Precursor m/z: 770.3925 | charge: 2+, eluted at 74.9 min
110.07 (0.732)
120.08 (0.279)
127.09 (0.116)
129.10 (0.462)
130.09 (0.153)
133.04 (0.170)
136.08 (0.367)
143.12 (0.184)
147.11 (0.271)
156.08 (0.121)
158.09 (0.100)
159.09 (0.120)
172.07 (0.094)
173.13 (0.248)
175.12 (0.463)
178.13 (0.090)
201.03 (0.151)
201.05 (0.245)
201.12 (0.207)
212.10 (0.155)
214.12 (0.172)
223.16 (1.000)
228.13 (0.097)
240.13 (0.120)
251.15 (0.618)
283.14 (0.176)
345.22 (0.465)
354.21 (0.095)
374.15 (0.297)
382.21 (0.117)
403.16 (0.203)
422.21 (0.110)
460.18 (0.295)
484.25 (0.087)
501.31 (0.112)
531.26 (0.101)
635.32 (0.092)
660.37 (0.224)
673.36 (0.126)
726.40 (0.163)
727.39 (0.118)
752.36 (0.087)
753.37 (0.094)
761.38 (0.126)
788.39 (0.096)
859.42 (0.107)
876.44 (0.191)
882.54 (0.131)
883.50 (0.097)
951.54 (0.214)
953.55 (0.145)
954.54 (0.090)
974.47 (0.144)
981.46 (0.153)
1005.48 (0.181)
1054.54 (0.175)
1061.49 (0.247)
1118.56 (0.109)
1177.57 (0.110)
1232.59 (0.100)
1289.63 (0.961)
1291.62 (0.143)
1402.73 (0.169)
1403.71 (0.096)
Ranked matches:
1. HIGNLETDLSDGLR	firm, 99%
Chemical formula: C64H106N20O24
Identified fragments:
- immonium H, 110.07
- y1-NH3+, 158.09
- int GN, 172.07
- int LS-CO, 173.13
- y1+, 175.12
- int LS, 201.12
- a2+, 223.16
- int NL, 228.13
- b2+, 251.15
- y3+, 345.22
- y6+, 660.37
- parent-H2O++, 761.38
- y8-NH3+, 859.42
- y8+, 876.44
- y9+, 1005.48
- y10+, 1118.56
- b11-H2O+, 1177.57
- y11+, 1232.59
- y12+, 1289.63
- y13+, 1402.73

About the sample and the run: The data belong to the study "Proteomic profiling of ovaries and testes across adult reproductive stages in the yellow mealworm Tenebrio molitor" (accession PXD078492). The sample material stems from Tenebrio molitor. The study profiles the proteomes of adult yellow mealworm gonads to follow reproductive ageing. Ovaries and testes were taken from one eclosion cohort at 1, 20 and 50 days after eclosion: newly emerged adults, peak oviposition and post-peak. Recorded for this sample: material: ovary; time: 1 days post-eclosion. Proteolysis was carried out with trypsin. Tandem mass spectra were obtained on Q Exactive HF by means of HCD fragmentation.